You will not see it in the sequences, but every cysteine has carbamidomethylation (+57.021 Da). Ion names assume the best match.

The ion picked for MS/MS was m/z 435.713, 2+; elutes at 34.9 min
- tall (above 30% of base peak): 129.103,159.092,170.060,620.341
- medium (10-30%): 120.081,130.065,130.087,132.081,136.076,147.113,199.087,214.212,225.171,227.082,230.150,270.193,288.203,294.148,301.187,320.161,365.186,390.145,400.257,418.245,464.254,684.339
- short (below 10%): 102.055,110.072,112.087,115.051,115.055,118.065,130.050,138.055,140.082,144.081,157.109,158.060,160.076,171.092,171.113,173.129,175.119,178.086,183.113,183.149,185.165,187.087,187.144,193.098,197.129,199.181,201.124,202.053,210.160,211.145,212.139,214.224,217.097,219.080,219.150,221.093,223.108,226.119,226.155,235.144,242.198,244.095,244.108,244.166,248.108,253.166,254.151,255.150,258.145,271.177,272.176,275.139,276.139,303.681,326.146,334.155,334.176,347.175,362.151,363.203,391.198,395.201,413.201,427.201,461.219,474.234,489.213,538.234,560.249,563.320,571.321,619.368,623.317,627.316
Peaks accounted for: 147.11 -> y1 +K, 294.15 -> y2 +M(+15.99), 365.19 -> y3 +A, 464.25 -> y4 +V, 627.32 -> y5 +Y, 684.34 -> y6 +G, 244.11 -> b2 +WG, 129.10 -> y1-H2O, 130.09 -> y1-NH3, 230.15 -> y2-CH4SO, 276.14 -> y2-H2O, 301.19 -> y3-CH4SO, 347.18 -> y3-H2O, 400.26 -> y4-CH4SO, 563.32 -> y5-CH4SO, 620.34 -> y6-CH4SO, 427.20 -> precursor-NH3^2, 320.16 -> int GYV, 334.18 -> int YVA, 391.20 -> int GYVA, 136.08 -> Imm-Y, 159.09 -> Imm-W
Sequence: WGYVAM(+15.99)K
Probability: 99%
Alternative assignments: none found
Mods: oxidation on M6
Chemical formula: C41H59N9O10S
Monoisotopic mass: 869.4106 Da
Bond coverage: 6 of 6
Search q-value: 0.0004
Species: Homo sapiens

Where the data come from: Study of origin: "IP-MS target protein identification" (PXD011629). Sample details: material: SDS-PAGE gel band of immunoprecipitate; treatment: immunoprecipitation with monoclonal antibody; extract: antibody pull-down, in-gel digest. Protease used: trypsin. Fragmentation was carried out by HCD.